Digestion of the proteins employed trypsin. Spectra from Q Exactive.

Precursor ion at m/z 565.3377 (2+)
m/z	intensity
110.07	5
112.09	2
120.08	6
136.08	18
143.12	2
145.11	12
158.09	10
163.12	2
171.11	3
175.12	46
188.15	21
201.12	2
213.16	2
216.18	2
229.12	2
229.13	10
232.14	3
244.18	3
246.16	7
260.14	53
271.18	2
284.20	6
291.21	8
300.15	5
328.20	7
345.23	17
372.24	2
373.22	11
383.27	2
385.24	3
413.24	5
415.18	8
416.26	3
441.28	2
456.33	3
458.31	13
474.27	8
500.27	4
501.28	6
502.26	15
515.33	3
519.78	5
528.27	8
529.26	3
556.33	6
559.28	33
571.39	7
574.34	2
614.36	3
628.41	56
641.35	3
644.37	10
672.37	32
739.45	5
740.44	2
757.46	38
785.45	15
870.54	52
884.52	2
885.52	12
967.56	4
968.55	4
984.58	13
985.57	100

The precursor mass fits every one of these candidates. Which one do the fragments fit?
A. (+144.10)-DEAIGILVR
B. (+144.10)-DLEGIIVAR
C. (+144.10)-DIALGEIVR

Choice B ((+144.10)-DLEGIIVAR).

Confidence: 0.99
Ions assigned:
| m/z | ion |
|---|---|
| 175.12 | y(1) |
| 246.16 | y(2) |
| 345.23 | y(3) |
| 458.31 | y(4) |
| 571.39 | y(5) |
| 628.41 | y(6) |
| 757.46 | y(7) |
| 870.54 | y(8) |
| 260.14 | b(1) |
| 373.22 | b(2) |
| 502.26 | b(3) |
| 559.28 | b(4) |
| 672.37 | b(5) |
| 785.45 | b(6) |
| 884.52 | b(7) |
| 158.09 | y(1)-17 |
| 229.13 | y(2)-17 |
| 328.20 | y(3)-17 |
| 441.28 | y(4)-17 |
| 739.45 | y(7)-18 |
| 232.14 | a(1) |
| 474.27 | a(3) |
| 644.37 | a(5) |
| 556.33 | precursor-18^2+ |
| 143.12 | internal GI-28 |
| 171.11 | internal GI |
| 213.16 | internal IV |
| 284.20 | internal GII |
| 300.15 | internal LEG |
| 383.27 | internal GIIV |
| 413.24 | internal LEGI |
| 112.09 | imm. R-17 |
| 145.11 | whole tag |